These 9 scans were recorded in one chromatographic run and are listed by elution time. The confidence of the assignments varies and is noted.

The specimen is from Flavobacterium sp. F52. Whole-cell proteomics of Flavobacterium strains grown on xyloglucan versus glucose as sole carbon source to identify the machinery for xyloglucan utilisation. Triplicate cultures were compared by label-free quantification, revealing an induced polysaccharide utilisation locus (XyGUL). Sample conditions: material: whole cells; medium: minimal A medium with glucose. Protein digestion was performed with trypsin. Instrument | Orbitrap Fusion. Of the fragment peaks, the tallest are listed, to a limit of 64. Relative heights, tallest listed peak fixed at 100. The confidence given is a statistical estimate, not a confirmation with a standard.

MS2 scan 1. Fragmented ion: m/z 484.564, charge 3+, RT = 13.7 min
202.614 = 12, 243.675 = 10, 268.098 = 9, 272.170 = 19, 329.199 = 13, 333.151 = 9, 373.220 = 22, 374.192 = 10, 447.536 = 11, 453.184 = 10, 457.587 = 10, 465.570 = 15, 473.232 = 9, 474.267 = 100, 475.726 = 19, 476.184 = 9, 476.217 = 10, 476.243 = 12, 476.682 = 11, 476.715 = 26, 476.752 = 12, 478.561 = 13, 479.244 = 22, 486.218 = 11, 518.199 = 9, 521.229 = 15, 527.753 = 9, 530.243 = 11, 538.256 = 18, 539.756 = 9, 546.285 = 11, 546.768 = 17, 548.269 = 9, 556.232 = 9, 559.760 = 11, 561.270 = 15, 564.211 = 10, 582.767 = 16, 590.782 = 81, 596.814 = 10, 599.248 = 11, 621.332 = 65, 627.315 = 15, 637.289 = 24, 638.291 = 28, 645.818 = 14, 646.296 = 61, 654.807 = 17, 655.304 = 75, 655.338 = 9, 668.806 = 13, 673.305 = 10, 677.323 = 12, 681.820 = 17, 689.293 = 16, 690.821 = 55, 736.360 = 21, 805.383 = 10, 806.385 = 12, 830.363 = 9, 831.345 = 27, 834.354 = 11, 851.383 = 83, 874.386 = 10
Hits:
#1 AAESNKN[Deamidated]DFTTPR	98%
Formula: C60H94N18O24
Fragment annotation:
y(2): 272.170
y(3): 373.220
y(4): 474.267
y(5): 621.332
y(6): 736.360
y(7): 851.383
y(10)(2+): 590.782
y(11)(2+): 655.304
y(12)(2+): 690.821
b(8): 831.345
y(7)-NH3: 834.354
y(9)-H2O(2+): 538.256
y(11)-H2O(2+): 646.296
y(12)-H2O(2+): 681.820
p-H2O(3+): 478.561

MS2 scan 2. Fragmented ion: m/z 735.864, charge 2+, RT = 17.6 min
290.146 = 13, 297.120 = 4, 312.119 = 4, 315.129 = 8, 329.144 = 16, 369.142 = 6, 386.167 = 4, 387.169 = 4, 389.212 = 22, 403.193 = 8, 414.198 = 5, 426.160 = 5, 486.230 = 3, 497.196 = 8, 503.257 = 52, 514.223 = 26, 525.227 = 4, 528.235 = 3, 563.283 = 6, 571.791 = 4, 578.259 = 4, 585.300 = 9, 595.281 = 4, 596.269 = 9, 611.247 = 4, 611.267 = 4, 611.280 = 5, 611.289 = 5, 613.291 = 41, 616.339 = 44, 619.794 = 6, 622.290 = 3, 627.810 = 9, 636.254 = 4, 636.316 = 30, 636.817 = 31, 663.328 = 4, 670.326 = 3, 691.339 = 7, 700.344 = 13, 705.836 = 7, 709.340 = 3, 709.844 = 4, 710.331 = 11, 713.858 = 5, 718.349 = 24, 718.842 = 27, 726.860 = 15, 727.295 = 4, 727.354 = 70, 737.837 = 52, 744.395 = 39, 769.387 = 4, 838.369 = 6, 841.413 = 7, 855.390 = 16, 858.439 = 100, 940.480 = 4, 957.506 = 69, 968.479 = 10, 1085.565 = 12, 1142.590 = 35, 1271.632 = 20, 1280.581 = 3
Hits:
#1 AQQ[Deamidated]GQVNQLNVDR	98%
Formula: C59H99N21O23
Fragment annotation:
y(2): 290.146
y(3): 389.212
y(4): 503.257
y(5): 616.339
y(6): 744.395
y(7): 858.439
y(8): 957.506
y(9): 1085.565
y(10): 1142.590
y(10)(2+): 571.791
y(11): 1271.632
y(11)(2+): 636.316
y(12)(2+): 700.344
b(3): 329.144
b(4): 386.167
b(5): 514.223
b(6): 613.291
b(8): 855.390
b(9): 968.479
y(4)-NH3: 486.230
y(7)-NH3: 841.413
y(8)-NH3: 940.480
y(10)-NH3(2+): 563.283
y(11)-NH3(2+): 627.810
y(12)-H2O(2+): 691.339
b(3)-NH3: 312.119
b(4)-NH3: 369.142
b(5)-NH3: 497.196
b(6)-H2O: 595.281
b(6)-NH3: 596.269
b(8)-NH3: 838.369
a(6): 585.300
p-H2O(2+): 726.860
p-NH3(2+): 727.354
int. QQ[Deamidated]G: 315.129
int. Q[Deamidated]GQV: 414.198
y(11)(2+)+i: 636.817

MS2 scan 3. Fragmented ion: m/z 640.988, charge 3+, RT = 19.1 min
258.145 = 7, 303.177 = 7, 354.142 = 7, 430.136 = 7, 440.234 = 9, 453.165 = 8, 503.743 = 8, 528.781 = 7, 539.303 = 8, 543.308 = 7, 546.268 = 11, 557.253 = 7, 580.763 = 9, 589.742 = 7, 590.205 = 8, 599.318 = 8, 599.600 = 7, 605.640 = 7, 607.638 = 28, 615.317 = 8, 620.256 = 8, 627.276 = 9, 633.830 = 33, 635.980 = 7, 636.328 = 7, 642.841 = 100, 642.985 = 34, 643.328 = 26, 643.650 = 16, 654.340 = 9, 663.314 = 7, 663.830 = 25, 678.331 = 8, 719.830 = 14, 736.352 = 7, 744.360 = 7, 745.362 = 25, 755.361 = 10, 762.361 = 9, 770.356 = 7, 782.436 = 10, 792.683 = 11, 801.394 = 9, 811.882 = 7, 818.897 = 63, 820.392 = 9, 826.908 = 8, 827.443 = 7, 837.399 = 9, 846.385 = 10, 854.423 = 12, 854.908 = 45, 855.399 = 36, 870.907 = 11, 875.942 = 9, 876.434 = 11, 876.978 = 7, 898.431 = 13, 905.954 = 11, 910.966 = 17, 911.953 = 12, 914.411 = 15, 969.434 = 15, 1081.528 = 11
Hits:
#1 VIAGAANNQLADEN[Deamidated]VHGAR	80%
#2 something else	20%
Fragment annotation:
y(3): 303.177
y(4): 440.234
y(5): 539.303
y(6): 654.340
y(9): 969.434
y(13)(2+): 719.830
y(14)(2+): 755.361
y(17)(2+): 854.908
y(17)-NH3(2+): 846.385
b(16)-NH3(2+): 801.394

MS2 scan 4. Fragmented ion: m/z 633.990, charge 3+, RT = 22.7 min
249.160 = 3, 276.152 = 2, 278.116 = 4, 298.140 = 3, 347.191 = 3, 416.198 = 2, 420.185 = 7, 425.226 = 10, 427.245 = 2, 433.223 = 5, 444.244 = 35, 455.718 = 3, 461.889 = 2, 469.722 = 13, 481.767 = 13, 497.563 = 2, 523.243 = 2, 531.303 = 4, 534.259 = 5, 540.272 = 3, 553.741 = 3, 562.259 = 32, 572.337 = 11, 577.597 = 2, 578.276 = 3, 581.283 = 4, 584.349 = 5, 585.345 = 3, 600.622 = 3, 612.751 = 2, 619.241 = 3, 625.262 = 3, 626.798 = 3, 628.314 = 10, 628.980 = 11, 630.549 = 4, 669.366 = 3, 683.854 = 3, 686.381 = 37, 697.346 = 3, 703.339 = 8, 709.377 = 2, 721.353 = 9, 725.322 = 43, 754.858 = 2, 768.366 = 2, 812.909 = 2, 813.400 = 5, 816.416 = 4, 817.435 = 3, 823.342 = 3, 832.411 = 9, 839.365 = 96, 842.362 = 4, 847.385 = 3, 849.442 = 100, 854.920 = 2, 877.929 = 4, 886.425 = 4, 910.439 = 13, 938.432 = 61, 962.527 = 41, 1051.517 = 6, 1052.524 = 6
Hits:
#1 RFEQ[Deamidated]YNVIYNKPAEK	98%
Formula: C87H130N22O26
Fragment annotation:
y(2): 276.152
y(3): 347.191
y(4): 444.244
y(5): 572.337
y(6): 686.381
y(7): 849.442
y(7)(2+): 425.226
y(8): 962.527
y(8)(2+): 481.767
y(9)(2+): 531.303
b(4): 562.259
b(5): 725.322
b(6): 839.365
b(6)(2+): 420.185
b(7): 938.432
b(7)(2+): 469.722
b(8): 1051.517
b(13)(2+): 812.909
y(7)-NH3: 832.411
a(7): 910.439
p-NH3(3+): 628.314
int. PAE: 298.140
b(8)+i: 1052.524

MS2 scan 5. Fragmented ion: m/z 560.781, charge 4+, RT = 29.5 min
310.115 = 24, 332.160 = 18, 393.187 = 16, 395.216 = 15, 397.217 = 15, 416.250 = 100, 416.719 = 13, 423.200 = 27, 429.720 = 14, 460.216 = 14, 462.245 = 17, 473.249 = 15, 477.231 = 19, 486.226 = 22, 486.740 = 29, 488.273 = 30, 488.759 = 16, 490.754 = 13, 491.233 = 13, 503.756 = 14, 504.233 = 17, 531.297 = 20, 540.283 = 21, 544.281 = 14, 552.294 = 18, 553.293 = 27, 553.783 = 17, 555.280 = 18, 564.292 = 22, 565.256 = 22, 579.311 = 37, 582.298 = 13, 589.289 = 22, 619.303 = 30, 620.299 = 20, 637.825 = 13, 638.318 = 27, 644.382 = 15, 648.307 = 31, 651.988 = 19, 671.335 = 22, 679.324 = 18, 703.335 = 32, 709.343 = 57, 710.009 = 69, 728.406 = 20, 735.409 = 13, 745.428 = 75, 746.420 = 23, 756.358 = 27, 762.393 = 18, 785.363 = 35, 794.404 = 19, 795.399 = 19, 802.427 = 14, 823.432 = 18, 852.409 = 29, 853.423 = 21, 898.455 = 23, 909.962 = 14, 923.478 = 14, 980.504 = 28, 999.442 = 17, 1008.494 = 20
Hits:
#1 LN[Deamidated]GHLKADDFFGTDKFPTSK isolated at M+1	60%
#2 something else	40%
Fragment annotation:
y(5): 579.311
y(8): 923.478
y(8)(2+): 462.245
y(9): 980.504
y(9)(2+): 490.754
y(10)(2+): 564.292
y(11)(2+): 637.825
y(15)(2+): 852.409
y(17)(3+): 651.988
b(4): 423.200
b(7): 735.409
b(13)(2+): 709.343
y(10)-H2O(2+): 555.280
b(8)-H2O(2+): 416.719
int. N[Deamidated]GH: 310.115

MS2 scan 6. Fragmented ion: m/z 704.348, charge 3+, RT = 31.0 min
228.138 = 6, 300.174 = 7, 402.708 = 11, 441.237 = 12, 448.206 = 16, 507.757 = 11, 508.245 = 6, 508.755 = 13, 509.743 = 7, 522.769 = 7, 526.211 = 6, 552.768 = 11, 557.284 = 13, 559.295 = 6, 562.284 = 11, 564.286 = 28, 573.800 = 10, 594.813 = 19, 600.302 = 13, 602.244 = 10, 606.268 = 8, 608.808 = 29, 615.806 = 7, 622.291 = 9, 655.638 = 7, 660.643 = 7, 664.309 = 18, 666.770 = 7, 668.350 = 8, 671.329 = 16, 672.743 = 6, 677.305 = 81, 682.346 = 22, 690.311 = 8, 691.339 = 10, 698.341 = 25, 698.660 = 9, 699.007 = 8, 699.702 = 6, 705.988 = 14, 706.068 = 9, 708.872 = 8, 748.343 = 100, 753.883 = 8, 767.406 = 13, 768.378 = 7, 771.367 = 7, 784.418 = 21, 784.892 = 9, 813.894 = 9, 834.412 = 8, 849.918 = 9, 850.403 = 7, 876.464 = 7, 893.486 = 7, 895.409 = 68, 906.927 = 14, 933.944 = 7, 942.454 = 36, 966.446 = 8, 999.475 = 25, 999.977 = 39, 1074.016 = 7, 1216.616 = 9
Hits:
#1 INADEKLPYTAFAN[Deamidated]SDNVK	85%
#2 INADEKLPYTAFANSDN[Deamidated]VK	10%
The doubt is over which residue is modified.
Formula: C93H143N23O33
Fragment annotation (best match):
y(5): 562.284
y(6): 677.305
y(7): 748.343
y(8): 895.409
y(8)(2+): 448.206
y(9): 966.446
y(12)(2+): 664.309
y(14)(2+): 784.892
y(16)(2+): 906.927
y(17)(2+): 942.454
y(18)(2+): 999.475
b(2): 228.138
b(6): 671.329
b(7): 784.418
b(8)(2+): 441.237
b(9)(2+): 522.769
b(11): 1216.616
b(11)(2+): 608.808
b(12)(2+): 682.346
y(17)-NH3(2+): 933.944
b(5)-NH3: 526.211
b(10)-H2O(2+): 564.286
b(11)-NH3(2+): 600.302
b(13)-H2O(2+): 708.872
p-H2O(3+): 698.341
p-NH3(3+): 698.660
y(18)(2+)+i: 999.977

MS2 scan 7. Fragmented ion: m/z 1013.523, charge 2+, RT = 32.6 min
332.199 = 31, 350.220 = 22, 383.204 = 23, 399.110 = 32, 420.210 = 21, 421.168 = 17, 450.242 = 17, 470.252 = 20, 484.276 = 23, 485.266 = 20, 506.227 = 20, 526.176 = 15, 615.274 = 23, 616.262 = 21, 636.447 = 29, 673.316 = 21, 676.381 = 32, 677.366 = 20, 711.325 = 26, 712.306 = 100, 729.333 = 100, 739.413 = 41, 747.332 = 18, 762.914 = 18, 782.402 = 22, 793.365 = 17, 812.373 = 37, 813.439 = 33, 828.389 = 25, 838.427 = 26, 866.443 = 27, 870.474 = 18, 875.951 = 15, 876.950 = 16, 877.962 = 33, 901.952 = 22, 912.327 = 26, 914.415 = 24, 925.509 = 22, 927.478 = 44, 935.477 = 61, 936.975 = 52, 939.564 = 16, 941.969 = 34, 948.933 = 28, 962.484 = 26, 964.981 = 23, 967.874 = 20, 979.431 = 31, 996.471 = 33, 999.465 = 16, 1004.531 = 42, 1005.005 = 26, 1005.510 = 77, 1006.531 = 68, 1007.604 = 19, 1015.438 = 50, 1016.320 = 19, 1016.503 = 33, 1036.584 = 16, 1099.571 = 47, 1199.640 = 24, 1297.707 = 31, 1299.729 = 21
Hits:
#1 GVN[Deamidated]ETNIVVSSSVNHLVEK	65%
#2 something else	35%
Fragment annotation:
y(6): 739.413
y(8): 925.509
y(10): 1099.571
y(12): 1297.707
y(14)(2+): 762.914
y(15)(2+): 813.439
y(16)(2+): 877.962
y(17)(2+): 935.477
b(6): 616.262
b(7): 729.333
b(9): 927.478
b(17)(2+): 875.951
b(7)-H2O: 711.325
b(7)-NH3: 712.306
p-H2O(2+): 1004.531
p-NH3(2+): 1005.005
int. HLV: 350.220

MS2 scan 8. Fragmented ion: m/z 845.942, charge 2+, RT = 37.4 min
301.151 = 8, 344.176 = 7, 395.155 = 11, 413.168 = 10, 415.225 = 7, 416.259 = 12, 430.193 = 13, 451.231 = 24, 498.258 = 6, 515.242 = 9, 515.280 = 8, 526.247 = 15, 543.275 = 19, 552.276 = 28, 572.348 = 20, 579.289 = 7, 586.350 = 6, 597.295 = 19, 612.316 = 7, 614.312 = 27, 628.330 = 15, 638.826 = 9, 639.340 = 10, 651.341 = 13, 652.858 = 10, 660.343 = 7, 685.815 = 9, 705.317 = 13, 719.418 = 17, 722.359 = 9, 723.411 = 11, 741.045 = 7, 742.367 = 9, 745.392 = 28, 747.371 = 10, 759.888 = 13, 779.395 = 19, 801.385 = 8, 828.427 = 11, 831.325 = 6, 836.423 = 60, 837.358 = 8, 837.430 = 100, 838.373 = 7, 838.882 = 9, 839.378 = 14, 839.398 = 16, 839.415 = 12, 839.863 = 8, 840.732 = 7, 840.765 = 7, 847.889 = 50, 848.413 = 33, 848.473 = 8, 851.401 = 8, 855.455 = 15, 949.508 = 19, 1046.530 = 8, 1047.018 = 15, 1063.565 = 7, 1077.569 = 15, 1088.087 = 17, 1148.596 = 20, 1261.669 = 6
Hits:
#1 TVGEQLSQQ[Deamidated]FGVGLAR	75%
#2 TVGEQLSQ[Deamidated]QFGVGLAR	5%
#3 something else	20%
The doubt is over which residue is modified.
From protein: DNA-directed RNA polymerase subunit beta (rpoB, A0A444W1D3)
Fragment annotation (best match):
y(4): 416.259
y(6): 572.348
y(7): 719.418
y(8): 848.473
y(10): 1063.565
y(12)(2+): 652.858
b(5): 515.242
b(6): 628.330
y(10)-NH3: 1046.530
p-NH3(2+): 837.430

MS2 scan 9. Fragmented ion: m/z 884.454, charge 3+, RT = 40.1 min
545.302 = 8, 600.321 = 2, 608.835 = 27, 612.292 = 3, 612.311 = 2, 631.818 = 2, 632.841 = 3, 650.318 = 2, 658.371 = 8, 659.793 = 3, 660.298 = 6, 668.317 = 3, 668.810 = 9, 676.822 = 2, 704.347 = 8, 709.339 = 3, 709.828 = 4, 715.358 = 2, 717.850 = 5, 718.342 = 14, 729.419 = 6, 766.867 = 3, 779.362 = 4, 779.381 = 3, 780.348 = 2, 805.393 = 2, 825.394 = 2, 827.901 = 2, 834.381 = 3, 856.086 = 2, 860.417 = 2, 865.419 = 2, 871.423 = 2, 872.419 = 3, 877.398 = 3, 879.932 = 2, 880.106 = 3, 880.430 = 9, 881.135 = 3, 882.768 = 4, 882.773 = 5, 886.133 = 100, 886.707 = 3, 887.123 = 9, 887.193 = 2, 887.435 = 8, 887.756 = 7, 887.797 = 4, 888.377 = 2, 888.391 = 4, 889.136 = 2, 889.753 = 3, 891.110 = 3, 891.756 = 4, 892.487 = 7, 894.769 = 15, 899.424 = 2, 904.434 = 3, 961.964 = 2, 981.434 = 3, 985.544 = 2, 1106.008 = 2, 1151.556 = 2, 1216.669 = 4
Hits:
#1 GQVEVNDHLQTN[Deamidated]VPNIYAIGDVVR	20%
#2 GQVEVN[Deamidated]DHLQTNVPNIYAIGDVVR	20%
#3 GQ[Deamidated]VEVNDHLQTNVPNIYAIGDVVR	5%
#4 GQVEVNDHLQ[Deamidated]TNVPNIYAIGDVVR	5%
#5 something else	50%
The doubt is over which residue is modified.
Fragment annotation (best match):
y(5): 545.302
y(7): 729.419
y(8): 892.487
y(11): 1216.669
y(11)(2+): 608.835
y(12)(2+): 658.371
b(12)(2+): 668.810
b(13)(2+): 718.342
b(14)(2+): 766.867
b(16)(2+): 880.430
b(17)(2+): 961.964
y(11)-NH3(2+): 600.321
b(12)-NH3(2+): 660.298
b(13)-H2O(2+): 709.339
b(13)-NH3(2+): 709.828
b(16)-H2O(2+): 871.423